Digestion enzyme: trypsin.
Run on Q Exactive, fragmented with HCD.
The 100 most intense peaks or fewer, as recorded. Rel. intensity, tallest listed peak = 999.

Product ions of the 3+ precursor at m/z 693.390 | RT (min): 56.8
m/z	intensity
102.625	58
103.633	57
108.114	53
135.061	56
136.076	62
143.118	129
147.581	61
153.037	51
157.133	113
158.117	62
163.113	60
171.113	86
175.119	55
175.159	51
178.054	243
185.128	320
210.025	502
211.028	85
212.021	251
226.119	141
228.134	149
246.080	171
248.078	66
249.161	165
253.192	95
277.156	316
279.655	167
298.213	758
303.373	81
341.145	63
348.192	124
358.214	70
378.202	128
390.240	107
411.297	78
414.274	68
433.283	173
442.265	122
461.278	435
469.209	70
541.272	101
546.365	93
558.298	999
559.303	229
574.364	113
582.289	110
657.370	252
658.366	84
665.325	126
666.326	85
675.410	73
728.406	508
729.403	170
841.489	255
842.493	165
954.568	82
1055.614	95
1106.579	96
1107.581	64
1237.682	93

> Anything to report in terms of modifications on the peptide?
No, nothing to report.

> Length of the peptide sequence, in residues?
It contains 20 residues.

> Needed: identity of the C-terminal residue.
R, that is, arginine.

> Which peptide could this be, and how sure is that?
#1 GLGLTPQDQLTIIAVPQASR [99%]

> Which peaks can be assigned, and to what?
175.119: y(1)
558.298: y(5)
279.655: y(5)++
657.370: y(6)
728.406: y(7)
841.489: y(8)
954.568: y(9)
1055.614: y(10)
171.113: b(2)
228.134: b(3)
442.265: b(5)
1237.682: b(12)
541.272: y(5)-NH3
1106.579: b(11)-H2O
143.118: a(2)
414.274: a(5)
298.213: IIA internal
341.145: PQD internal
582.289: PQDQL internal
559.303: y(5) 13C
729.403: y(7) 13C
842.493: y(8) 13C
1107.581: b(11)-H2O 13C

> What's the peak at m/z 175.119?
The ion at m/z 175.119 is y(1), corresponding to the last residue (R), charge 1+.

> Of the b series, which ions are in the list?
b2, b3, b5 and b12.

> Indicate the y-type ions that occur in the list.
y1, y5, y6, y7, y8, y9 and y10.